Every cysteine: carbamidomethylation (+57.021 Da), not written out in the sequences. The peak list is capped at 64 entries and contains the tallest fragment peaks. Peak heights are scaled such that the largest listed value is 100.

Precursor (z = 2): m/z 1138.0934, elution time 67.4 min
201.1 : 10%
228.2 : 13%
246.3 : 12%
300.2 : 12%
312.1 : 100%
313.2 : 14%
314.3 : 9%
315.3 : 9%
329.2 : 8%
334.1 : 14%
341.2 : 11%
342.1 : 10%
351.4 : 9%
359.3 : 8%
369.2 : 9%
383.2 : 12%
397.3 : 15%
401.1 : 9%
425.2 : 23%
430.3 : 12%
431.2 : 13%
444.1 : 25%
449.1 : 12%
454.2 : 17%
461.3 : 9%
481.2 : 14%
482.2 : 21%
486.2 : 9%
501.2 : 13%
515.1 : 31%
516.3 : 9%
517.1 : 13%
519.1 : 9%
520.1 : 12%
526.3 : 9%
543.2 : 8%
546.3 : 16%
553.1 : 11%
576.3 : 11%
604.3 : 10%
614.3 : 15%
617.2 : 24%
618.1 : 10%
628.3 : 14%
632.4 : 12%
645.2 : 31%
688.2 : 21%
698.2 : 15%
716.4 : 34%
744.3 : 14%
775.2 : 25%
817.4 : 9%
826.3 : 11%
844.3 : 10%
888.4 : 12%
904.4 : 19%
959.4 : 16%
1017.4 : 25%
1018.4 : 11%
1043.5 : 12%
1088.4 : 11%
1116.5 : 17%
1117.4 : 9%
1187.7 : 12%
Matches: {"PVDLGYAPLFNEALFIAGPDR": 0.99}
Modified residues: none
Elemental formula: C107H159N25O30
Theoretical neutral mass: 2274.1685 Da
Mass error: +1.7 ppm
Share of listed intensity explained: 41%
Backbone bonds with an ion: 12 of 20
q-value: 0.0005
Protein match: Dimodular nonribosomal peptide synthase (dhbF, P45745)
Protein's organism: Bacillus subtilis
Residues the ladder does not order: P1-D3, P8-N11, G18-R21
Annotated peaks:
312.1,b_3
425.2,b_4
444.1,y_4
454.2,a_5
482.2,b_5
515.1,y_5
617.2,a_6
628.3,y_6
645.2,b_6
688.2,a_7
716.4,b_7
775.2,y_7
888.4,y_8
959.4,y_9
1088.4,y_10

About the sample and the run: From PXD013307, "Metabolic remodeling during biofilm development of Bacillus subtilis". Sample from Bacillus subtilis subsp. subtilis NCIB 3610 = ATCC 6051 = DSM 10. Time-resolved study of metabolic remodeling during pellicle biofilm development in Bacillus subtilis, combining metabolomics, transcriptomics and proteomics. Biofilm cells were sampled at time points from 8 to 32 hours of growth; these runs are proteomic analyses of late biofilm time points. The sample: strain: NCIB 3610; material: pellicle biofilm cells; time: 32 h. Enzyme used for proteolysis: trypsin. The technique used to fragment the peptides was HCD. MS2 resolution: low (0.5 m/z tolerance).